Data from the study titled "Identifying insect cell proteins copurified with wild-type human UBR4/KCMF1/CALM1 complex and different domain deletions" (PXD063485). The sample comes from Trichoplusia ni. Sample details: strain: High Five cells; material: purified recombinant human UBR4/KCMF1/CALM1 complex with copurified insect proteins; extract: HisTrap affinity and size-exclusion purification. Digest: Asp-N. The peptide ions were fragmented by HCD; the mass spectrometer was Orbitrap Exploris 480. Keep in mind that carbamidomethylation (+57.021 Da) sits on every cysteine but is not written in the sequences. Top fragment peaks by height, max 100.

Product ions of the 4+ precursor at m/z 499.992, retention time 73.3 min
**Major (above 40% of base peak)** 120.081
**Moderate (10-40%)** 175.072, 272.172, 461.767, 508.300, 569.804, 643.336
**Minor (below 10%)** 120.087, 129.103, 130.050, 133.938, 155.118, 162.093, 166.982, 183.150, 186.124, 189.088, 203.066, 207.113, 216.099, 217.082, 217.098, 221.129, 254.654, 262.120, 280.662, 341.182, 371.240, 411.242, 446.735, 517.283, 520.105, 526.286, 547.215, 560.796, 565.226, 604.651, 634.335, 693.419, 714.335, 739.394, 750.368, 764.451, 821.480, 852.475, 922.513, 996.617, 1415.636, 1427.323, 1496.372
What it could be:
1) DSFNTFFSETGAGKHVPR (0.99)
Modified residues: none
Chemical formula: C89H129N25O28
Calculated mass: 1995.9439 Da
Backbone bonds with an ion: 12 of 17
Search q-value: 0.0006
Precursor neutral mass: 1995.939 Da
Peptide ends: one end was not made by the enzyme
Order not fixed by the main ion series: D1-S2, F3-T5, G13-K14, P17-R18
Assignments:
immonium F 120.081
a2 175.072
y3++ 186.124
internal SE-CO 189.088
b2 203.066
internal NT 216.099
internal SE 217.082
y4++ 254.654
internal FN 262.120
y2 272.172
y3 371.240
y8++ 411.242
y9++ 461.767
y4 508.300
y10-H2O++ 517.283
y10++ 526.286
b5-H2O 547.215
y11-H2O++ 560.796
b5 565.226
y11++ 569.804
y12-H2O++ 634.335
y12++ 643.336
y6 693.419
y7 764.451
y8 821.480